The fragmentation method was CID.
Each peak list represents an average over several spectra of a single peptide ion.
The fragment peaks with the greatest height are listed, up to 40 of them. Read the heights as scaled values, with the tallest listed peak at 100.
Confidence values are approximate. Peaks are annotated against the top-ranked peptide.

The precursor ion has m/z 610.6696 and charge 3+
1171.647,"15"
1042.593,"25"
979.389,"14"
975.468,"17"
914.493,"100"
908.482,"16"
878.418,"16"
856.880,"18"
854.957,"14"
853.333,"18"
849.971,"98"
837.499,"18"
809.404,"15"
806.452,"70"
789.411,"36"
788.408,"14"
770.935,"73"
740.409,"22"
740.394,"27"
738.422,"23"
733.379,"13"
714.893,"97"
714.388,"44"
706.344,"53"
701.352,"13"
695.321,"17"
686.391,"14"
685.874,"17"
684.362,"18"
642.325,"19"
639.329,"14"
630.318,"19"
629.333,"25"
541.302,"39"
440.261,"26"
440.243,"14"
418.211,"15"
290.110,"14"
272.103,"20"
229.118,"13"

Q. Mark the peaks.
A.
440.26,y4
541.30,y5
914.49,y8
1042.59,y9
629.33,y11^2
685.87,y12^2
714.39,y13^2
770.94,y14^2
806.45,y15^2
849.97,y16^2
290.11,b3
788.41,b8
272.10,b3-H2O
642.33,b7-H2O

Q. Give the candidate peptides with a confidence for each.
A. {"MSALGLSQKPIYTHGVK": "near certain"}

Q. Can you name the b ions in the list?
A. b3 and b8.